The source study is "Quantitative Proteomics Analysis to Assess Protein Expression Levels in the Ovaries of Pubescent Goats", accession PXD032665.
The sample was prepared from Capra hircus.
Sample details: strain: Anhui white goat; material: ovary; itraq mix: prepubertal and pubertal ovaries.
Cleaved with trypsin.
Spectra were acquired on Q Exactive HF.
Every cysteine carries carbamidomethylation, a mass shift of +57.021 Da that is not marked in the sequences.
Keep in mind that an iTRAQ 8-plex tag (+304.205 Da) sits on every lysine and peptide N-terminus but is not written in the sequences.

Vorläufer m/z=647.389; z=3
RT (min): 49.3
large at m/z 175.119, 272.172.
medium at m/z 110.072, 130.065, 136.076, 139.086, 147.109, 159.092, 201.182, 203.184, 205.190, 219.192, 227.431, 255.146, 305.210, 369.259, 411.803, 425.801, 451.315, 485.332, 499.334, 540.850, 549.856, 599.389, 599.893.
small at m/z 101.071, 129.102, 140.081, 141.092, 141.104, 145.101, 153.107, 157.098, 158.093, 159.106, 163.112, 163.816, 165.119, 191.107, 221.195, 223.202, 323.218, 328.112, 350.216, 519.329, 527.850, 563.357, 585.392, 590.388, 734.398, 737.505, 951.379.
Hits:
1. KLFTVVAWDPR	very strong
Chemical formula: C78[13C]14H146N22[15N]2O21
Intensity explained: 57%
Backbone bonds with an ion: 7 of 10
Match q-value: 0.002
Protein: Biphenyl hydrolase like (BPHL, A0A8C2SIE7)
Protein positions: 103-113
Observed mass: 1939.145 Da
Annotated peaks:
y1 175.119
y2 272.172
b1 737.505
b1²⁺ 369.259
b2²⁺ 425.801
b3²⁺ 499.334
b4²⁺ 549.856
b5²⁺ 599.389
y1-NH3 158.093
y2-NH3 255.146
b4-H2O²⁺ 540.850
b5-H2O²⁺ 590.388
Imm-W 159.092
cleaved tag 305.210
b5²⁺ M+1 599.893